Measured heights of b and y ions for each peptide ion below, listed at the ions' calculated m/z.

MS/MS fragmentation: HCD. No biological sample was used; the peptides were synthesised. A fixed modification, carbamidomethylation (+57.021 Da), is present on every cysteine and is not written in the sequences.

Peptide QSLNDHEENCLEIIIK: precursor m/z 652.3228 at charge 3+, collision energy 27
1. 147.113|64.0 <y1>
2. 216.098|13.0 <b2>
3. 260.197|55.0 <y2>
4. 329.182|5.0 <b3>
5. 373.281|22.0 <y3>
6. 444.765|8.0 <y7^2>
7. 486.365|36.0 <y4>
8. 501.786|6.0 <y8^2>
9. 534.223|14.0 <b9^2>
10. 615.408|100.0 <y5>
11. 699.358|23.0 <y11^2>
12. 728.492|64.0 <y6>
13. 735.302|15.0 <b12^2>
14. 756.872|9.0 <y12^2>
15. 791.844|7.0 <b13^2>
16. 813.893|40.0 <y13^2>
17. 870.435|57.0 <y14^2>
18. 888.522|28.0 <y7>
19. 913.951|34.0 <y15^2>
20. 1002.565|21.0 <y8>
21. 1131.608|12.0 <y9>
22. 1260.650|8.0 <y10>

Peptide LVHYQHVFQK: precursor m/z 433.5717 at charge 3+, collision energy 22
1. 147.113|5.0 <y1>
2. 213.160|13.0 <b2>
3. 275.171|2.0 <y2>
4. 329.687|3.0 <y5^2>
5. 350.219|5.0 <b3>
6. 389.703|10.0 <b6^2>
7. 422.240|17.0 <y3>
8. 439.238|6.0 <b7^2>
9. 475.248|16.0 <y7^2>
10. 512.772|2.0 <b8^2>
11. 513.282|3.0 <b4>
12. 521.308|9.0 <y4>
13. 543.778|100.0 <y8^2>
14. 576.801|4.0 <b9^2>
15. 593.312|14.0 <y9^2>
16. 641.341|2.0 <b5>
17. 658.367|2.0 <y5>
18. 778.399|3.0 <b6>
19. 786.426|3.0 <y6>
20. 949.489|3.0 <y7>

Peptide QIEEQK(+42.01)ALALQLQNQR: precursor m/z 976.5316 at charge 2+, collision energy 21
1. 175.119|11.0 <y1>
2. 242.150|6.0 <b2>
3. 303.178|10.0 <y2>
4. 371.193|5.0 <b3>
5. 417.220|30.0 <y3>
6. 500.235|9.0 <b4>
7. 545.279|34.0 <y4>
8. 628.294|13.0 <b5>
9. 658.363|46.0 <y5>
10. 726.918|5.0 <y12^2>
11. 786.422|73.0 <y6>
12. 791.439|2.0 <y13^2>
13. 798.399|21.0 <b6>
14. 855.960|20.0 <y14^2>
15. 869.436|26.0 <b7>
16. 899.506|69.0 <y7>
17. 970.543|100.0 <y8>
18. 982.520|39.0 <b8>
19. 1053.557|39.0 <b9>
20. 1083.627|53.0 <y9>
21. 1154.664|52.0 <y10>
22. 1166.642|31.0 <b10>
23. 1294.700|15.0 <b11>
24. 1324.770|20.0 <y11>
25. 1407.784|15.0 <b12>
26. 1452.828|8.0 <y12>
27. 1535.843|8.0 <b13>
28. 1581.871|7.0 <y13>
29. 1649.886|2.0 <b14>
30. 1710.913|5.0 <y14>
31. 1777.944|3.0 <b15>

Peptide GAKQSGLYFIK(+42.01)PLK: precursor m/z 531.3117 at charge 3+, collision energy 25
1. 129.066|1.0 <b2>
2. 147.113|10.0 <y1>
3. 257.161|2.0 <b3>
4. 260.197|2.0 <y2>
5. 264.181|2.0 <y4^2>
6. 265.140|2.0 <b6^2>
7. 320.723|15.0 <y5^2>
8. 321.682|4.0 <b7^2>
9. 357.250|51.0 <y3>
10. 385.219|3.0 <b4>
11. 394.257|45.0 <y6^2>
12. 403.214|9.0 <b8^2>
13. 472.251|2.0 <b5>
14. 475.789|31.0 <y7^2>
15. 476.748|8.0 <b9^2>
16. 527.355|68.0 <y4>
17. 529.273|24.0 <b6>
18. 533.290|2.0 <b10^2>
19. 604.358|2.0 <y10^2>
20. 618.343|3.0 <b11^2>
21. 640.439|94.0 <y5>
22. 642.357|76.0 <b7>
23. 666.869|1.0 <b12^2>
24. 723.411|1.0 <b13^2>
25. 732.435|6.0 <y12^2>
26. 787.508|100.0 <y6>
27. 805.420|43.0 <b8>
28. 950.571|34.0 <y7>
29. 952.489|17.0 <b9>
30. 1065.573|3.0 <b10>

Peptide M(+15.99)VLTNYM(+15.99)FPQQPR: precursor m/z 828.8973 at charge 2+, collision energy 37
1. 175.119|13.0 <y1>
2. 247.111|67.0 <b2>
3. 272.172|50.0 <y2>
4. 360.195|50.0 <b3>
5. 400.230|12.0 <y3>
6. 461.243|5.0 <b4>
7. 528.289|8.0 <y4>
8. 575.286|2.0 <b5>
9. 625.342|100.0 <y5>
10. 738.349|3.0 <b6>
11. 755.380|8.0 <y12^2>
12. 772.410|45.0 <y6>
13. 919.445|15.0 <y7>
14. 1082.509|10.0 <y8>
15. 1196.552|8.0 <y9>
16. 1297.599|9.0 <y10>
17. 1410.683|4.0 <y11>

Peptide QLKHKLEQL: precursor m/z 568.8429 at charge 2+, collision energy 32
1. 132.102|28.3 <y1>
2. 242.150|88.0 <b2>
3. 260.160|42.4 <y2>
4. 439.266|23.9 <b7^2>
5. 448.272|19.6 <y7^2>
6. 503.296|59.8 <b8^2>
7. 504.814|12.0 <y8^2>
8. 630.382|50.0 <y5>
9. 767.441|100.0 <y6>
10. 877.525|26.1 <b7>
11. 895.536|79.3 <y7>
12. 1008.620|15.2 <y8>

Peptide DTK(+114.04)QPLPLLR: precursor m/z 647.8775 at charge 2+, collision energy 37
1. 175.119|10.0 <y1>
2. 288.203|2.0 <y2>
3. 459.220|10.0 <b3>
4. 498.340|20.0 <y4>
5. 611.424|3.0 <y5>
6. 708.477|100.0 <y6>
7. 836.535|24.0 <y7>
8. 1078.673|3.0 <y8>

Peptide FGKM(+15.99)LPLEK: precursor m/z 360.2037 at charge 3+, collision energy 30
1. 147.113|52.0 <y1>
2. 205.097|10.0 <b2>
3. 240.617|13.0 <b4^2>
4. 243.650|33.0 <y4^2>
5. 276.155|56.0 <y2>
6. 297.159|3.0 <b5^2>
7. 300.192|4.0 <y5^2>
8. 333.192|31.0 <b3>
9. 345.686|4.0 <b6^2>
10. 389.239|47.0 <y3>
11. 402.228|5.0 <b7^2>
12. 437.757|5.0 <y7^2>
13. 466.268|14.0 <y8^2>
14. 480.228|24.0 <b4>
15. 486.292|100.0 <y4>
16. 593.312|9.0 <b5>
17. 599.376|12.0 <y5>
18. 746.412|13.0 <y6>

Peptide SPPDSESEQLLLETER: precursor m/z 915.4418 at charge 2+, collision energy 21
1. 175.119|21.0 <y1>
2. 185.092|55.0 <b2>
3. 282.145|13.0 <b3>
4. 397.172|16.0 <b4>
5. 405.209|55.0 <y3>
6. 534.252|61.0 <y4>
7. 613.246|26.0 <b6>
8. 647.336|65.0 <y5>
9. 760.420|32.0 <y6>
10. 823.399|99.0 <y14^2>
11. 829.321|18.0 <b8>
12. 871.926|100.0 <y15^2>
13. 1001.563|15.0 <y8>
14. 1070.464|22.0 <b10>
15. 1183.548|35.0 <b11>
16. 1217.637|34.0 <y10>
17. 1296.632|35.0 <b12>
18. 1346.680|20.0 <y11>
19. 1425.674|32.0 <b13>
20. 1433.712|19.0 <y12>
21. 1645.792|86.0 <y14>

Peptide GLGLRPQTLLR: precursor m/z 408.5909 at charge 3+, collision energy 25
1. 171.113|5.0 <b2>
2. 442.277|2.0 <y7^2>
3. 498.819|4.0 <y8^2>
4. 527.330|100.0 <y9^2>
5. 727.446|2.0 <y6>